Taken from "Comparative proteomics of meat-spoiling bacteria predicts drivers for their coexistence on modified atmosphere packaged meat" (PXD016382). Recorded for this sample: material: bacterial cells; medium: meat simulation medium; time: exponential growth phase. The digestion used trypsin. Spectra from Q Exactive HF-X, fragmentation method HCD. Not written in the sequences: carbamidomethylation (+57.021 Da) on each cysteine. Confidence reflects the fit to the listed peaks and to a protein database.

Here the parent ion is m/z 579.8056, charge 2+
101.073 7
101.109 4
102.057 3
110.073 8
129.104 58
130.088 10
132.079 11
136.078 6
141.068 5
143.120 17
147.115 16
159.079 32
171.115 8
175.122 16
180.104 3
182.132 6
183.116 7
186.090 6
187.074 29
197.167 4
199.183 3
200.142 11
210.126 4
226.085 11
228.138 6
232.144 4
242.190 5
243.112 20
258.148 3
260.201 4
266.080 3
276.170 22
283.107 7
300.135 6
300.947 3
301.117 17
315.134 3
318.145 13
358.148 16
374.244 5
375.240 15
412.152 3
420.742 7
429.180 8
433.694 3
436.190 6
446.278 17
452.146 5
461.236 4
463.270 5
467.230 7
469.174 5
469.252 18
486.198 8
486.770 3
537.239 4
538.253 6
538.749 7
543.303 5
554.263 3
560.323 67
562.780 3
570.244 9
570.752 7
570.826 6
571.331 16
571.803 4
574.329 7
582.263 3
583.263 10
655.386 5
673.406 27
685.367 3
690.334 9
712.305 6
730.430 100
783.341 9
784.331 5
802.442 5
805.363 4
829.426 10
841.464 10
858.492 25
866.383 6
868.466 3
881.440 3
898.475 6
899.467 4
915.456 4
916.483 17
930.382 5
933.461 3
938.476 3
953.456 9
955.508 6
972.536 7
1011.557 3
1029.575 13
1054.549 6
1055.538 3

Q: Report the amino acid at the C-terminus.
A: Arginine, i.e. R.

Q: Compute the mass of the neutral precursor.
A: Subtract 1.00728 from the m/z and multiply the result by 2: 1157.597 Da.

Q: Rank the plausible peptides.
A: DANQGINAVTR (99%)

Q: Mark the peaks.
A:
175.122 → y1
276.170 → y2
375.240 → y3
446.278 → y4
560.323 → y5
673.406 → y6
730.430 → y7
858.492 → y8
972.536 → y9
486.770 → y9 2+
187.074 → b2
301.117 → b3
429.180 → b4
486.198 → b5
841.464 → y8-NH3
420.742 → y8-H2O 2+
955.508 → y9-NH3
283.107 → b3-H2O
412.152 → b4-NH3
469.174 → b5-NH3
582.263 → b6-NH3
159.079 → a2
143.120 → internal GI-CO
171.115 → internal GI
186.090 → internal AN
200.142 → internal IN-CO
228.138 → internal IN
243.112 → internal NQ
300.135 → internal NQG
101.073 → imm(Q)